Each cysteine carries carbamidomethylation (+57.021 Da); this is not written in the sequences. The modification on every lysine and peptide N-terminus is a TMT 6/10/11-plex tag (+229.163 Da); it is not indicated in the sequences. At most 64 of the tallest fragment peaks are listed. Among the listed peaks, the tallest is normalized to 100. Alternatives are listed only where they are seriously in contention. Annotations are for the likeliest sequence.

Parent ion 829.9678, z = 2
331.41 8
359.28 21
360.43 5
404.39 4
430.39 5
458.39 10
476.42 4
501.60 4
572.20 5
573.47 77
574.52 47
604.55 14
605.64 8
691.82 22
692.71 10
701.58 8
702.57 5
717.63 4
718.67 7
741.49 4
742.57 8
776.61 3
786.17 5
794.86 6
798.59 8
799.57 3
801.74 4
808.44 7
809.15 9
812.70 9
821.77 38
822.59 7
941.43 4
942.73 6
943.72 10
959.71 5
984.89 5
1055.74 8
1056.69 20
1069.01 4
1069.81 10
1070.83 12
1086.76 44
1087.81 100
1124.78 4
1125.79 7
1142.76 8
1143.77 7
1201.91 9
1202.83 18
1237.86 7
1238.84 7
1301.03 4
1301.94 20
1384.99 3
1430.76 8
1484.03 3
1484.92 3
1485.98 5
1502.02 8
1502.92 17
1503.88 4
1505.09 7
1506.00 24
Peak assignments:
331.41 a(1)
359.28 b(1)
360.43 b(1) isotope
404.39 y(3)
430.39 a(2)
458.39 b(2)
573.47 b(3)
604.55 y(5)
701.58 b(4)
717.63 y(6)
801.74 a(5)
812.70 y(7)-H2O or b(5)-NH3
942.73 b(6)
1055.74 b(7)
1069.81 y(9)-NH3
1086.76 y(9)
1124.78 b(8)-H2O
1125.79 b(8)-NH3
1142.76 b(8)
1201.91 y(10)
1237.86 b(9)-H2O
1238.84 b(9)-NH3
1301.03 y(11)
Candidate peptides:
  EVDQQLLSIQTR 0.99
PTMs: only the fixed ones | Elemental formula: C68[13C]4H124N19[15N]O24 | Calculated mass: 1657.9202 Da | Matched intensity: 36% | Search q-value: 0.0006 | Taxon: Mus musculus | Stretches of unproven order: Q5-L6, Q10-R12

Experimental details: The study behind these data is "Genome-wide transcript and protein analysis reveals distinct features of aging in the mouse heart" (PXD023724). The sample derives from Mus musculus. Experimental condition: strain: Diversity Outbred; material: heart; mixed in run: 10 mice of ages 6, 12 and 18 months, both sexes. The digesting enzyme was trypsin. MS2 spectra: CID, acquired on Orbitrap Fusion. Fragment m/z values are accurate only to about 0.5.